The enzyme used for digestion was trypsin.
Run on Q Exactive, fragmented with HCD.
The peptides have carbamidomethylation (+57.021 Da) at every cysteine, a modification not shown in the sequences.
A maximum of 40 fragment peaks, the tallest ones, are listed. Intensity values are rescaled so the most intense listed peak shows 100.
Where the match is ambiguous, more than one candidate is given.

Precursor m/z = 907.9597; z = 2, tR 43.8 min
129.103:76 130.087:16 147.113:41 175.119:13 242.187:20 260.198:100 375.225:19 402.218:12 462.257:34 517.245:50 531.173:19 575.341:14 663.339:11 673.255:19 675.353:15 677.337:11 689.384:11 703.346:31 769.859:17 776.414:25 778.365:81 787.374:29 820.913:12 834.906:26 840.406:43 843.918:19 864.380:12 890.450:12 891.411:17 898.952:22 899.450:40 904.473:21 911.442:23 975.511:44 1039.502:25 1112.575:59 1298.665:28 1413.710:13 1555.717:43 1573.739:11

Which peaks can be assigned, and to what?
147.11,y1 +K
260.20,y2 +I
375.23,y3 +D
462.26,y4 +S
575.34,y5 +L
689.38,y6 +N
776.41,y7 +S
904.47,y8 +Q
975.51,y9 +A
1112.58,y10 +H
1298.67,y12 +SV
1413.71,y13 +D
1573.74,y14 +C
787.37,y14++
843.92,y15++ +L
242.19,b2 +KL
402.22,b3 +C
517.25,b4 +D
703.35,b6 +SV
840.41,b7 +H
911.44,b8 +A
1039.50,b9 +Q
677.34,b12++ +SNL
1555.72,b14 +SD
778.37,b14++
834.91,b15++ +I
129.10,y1-H2O
130.09,y1-NH3
675.35,a6
898.95,p-H2O++
899.45,p-NH3++

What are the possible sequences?
KLCDSVHAQSNLSDIK
Match confidence: high
Alternatives: none

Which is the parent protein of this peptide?
Uncharacterized protein (NEMVEDRAFT_v1g210724, A7SDT8), residues 88 to 103.